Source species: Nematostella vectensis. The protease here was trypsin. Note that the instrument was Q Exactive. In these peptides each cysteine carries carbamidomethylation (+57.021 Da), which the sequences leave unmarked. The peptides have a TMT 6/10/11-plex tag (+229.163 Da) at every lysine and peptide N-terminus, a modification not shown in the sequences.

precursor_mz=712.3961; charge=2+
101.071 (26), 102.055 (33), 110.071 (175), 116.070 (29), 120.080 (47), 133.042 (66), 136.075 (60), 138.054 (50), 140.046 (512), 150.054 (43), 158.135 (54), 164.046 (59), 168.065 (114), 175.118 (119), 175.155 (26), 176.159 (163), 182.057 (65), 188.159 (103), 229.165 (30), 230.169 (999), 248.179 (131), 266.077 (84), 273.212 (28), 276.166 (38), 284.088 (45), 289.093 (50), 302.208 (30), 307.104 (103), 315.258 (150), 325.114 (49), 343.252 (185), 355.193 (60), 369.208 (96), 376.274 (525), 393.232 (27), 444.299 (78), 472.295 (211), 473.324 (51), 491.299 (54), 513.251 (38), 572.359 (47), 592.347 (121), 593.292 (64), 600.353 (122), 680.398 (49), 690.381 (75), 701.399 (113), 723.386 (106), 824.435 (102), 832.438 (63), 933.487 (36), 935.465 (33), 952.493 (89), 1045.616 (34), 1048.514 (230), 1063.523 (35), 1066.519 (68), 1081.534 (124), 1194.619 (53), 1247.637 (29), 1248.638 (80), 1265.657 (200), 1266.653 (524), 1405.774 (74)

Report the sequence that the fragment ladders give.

At charge 2+, a precursor m/z of 712.3961 gives a neutral mass of 1422.778 Da.

y series | from C-terminus | start H2O + H+ (19.018):
y1 376.274: +357.256 = K(+229.16)
y2 491.299: +115.025 = D
y3 592.347: +101.048 = T
y4 723.386: +131.039 = M
y5 824.435: +101.049 = T
y6 952.493: +128.058 = Q
y7 1081.534: +129.041 = E
Remainder from the last y ion to MH+: 342.25 = L/I with the terminal +229.16

Here is the b series, read from the N-terminus and starting from a proton (1.007):
b1 343.252: +342.245 = L/I with the terminal +229.16
b2 472.295: +129.043 = E
b3 600.353: +128.058 = Q
b4 701.399: +101.046 = T
b5 832.438: +131.039 = M
b6 933.487: +101.049 = T
b7 1048.514: +115.027 = D
What remains between the final b ion and the whole peptide (MH+, less water)? 357.26 = K(+229.16)

Spectrum assigned to LEQTMTDK (calc. 1422.779 Da). The masses do not tell L from I, so that choice is not read from the ladders.

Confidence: 99%
Assignments:
mz,ion
230.169,intact tag
376.274,y1
1048.514,b7
472.295,b2
343.252,b1
315.258,a1
1081.534,y7
600.353,b3
592.347,y3
701.399,b4
723.386,y4
824.435,y5
952.493,y6
444.299,a2
832.438,b5
491.299,y2
572.359,a3
933.487,b6
1063.523,y7-H2O
935.465,y6-NH3
102.055,E immonium
101.071,Q immonium